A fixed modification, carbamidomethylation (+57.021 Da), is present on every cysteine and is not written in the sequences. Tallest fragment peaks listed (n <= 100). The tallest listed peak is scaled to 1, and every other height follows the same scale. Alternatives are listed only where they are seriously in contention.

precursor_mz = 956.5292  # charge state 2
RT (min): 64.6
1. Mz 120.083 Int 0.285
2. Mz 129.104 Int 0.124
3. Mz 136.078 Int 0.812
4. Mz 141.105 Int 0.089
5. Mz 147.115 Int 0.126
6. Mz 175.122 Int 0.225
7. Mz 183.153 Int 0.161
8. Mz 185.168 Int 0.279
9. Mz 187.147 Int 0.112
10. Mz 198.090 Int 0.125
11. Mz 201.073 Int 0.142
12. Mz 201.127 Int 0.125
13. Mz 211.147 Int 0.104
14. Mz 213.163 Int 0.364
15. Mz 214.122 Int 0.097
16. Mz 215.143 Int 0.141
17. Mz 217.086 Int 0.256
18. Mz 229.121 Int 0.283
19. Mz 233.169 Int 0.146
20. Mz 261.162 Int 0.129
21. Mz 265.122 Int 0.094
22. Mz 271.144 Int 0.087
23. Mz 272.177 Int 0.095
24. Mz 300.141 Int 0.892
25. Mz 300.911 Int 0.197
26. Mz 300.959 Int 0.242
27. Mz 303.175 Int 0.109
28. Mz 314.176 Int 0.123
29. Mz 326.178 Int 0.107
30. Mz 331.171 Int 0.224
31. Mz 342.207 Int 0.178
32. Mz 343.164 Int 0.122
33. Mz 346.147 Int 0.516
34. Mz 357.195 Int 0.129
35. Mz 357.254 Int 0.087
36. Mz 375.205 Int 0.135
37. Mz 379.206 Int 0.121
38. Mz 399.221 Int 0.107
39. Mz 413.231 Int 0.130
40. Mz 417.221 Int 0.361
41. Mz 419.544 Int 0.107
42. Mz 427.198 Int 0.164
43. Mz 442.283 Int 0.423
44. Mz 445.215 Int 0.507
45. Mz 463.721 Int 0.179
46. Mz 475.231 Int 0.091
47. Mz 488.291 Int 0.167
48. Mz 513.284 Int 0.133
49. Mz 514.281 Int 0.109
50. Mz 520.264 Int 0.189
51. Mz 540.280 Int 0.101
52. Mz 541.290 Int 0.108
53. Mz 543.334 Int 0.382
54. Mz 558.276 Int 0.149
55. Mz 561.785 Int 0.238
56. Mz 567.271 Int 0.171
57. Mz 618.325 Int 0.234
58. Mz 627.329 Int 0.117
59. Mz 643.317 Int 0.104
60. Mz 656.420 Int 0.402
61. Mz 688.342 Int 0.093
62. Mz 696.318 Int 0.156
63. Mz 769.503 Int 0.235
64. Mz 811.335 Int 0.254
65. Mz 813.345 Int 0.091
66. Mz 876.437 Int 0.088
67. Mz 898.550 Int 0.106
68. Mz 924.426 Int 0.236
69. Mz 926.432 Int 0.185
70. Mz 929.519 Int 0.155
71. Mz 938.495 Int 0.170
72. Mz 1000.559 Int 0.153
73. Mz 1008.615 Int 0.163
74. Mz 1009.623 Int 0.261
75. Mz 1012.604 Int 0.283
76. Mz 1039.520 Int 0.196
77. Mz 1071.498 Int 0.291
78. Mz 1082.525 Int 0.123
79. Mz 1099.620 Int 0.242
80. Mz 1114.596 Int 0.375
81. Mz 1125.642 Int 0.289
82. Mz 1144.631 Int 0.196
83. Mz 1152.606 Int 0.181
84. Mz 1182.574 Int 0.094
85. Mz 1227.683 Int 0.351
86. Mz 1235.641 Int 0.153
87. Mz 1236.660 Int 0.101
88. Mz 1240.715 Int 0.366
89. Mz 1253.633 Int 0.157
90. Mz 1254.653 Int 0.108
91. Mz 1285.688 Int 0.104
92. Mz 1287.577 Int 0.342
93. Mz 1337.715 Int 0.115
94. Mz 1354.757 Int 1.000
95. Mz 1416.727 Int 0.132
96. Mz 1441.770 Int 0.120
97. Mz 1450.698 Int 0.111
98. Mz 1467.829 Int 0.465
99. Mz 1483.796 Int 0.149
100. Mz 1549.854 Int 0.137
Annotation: 175.122 (y1 +R), 442.283 (y4 +GPL), 543.334 (y5 +T), 656.420 (y6 +I), 769.503 (y7 +I), 898.550 (y8 +E), 1012.604 (y9 +N), 1240.715 (y11 +DL), 1354.757 (y12 +N), 1467.829 (y13 +I), 346.147 (b3 +(fo)-MSV), 445.215 (b4 +V), 1337.715 (y12-NH3), 1549.854 (y14-NH3), 427.198 (b4-H2O), 540.280 (b5-H2O), 417.221 (a4), 343.164 (internal-IND)
Top hit: (fo)-MSVVINDLNEIITGPLR
Assignment confidence: 0.55
Other candidates: MS(fo)VVINDLNEIITGPLR [0.20]
The doubt is over which residue is modified.
Measured neutral mass: 1911.044 Da

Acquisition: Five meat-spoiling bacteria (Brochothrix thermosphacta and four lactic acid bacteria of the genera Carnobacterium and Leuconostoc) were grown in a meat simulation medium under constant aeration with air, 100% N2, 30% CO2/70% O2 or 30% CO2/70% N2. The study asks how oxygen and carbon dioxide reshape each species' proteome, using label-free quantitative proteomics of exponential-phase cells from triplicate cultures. Sample details: material: bacterial cells; medium: meat simulation medium; time: exponential growth phase. Proteins were digested with trypsin. Which instrument and fragmentation? Q Exactive HF-X and HCD.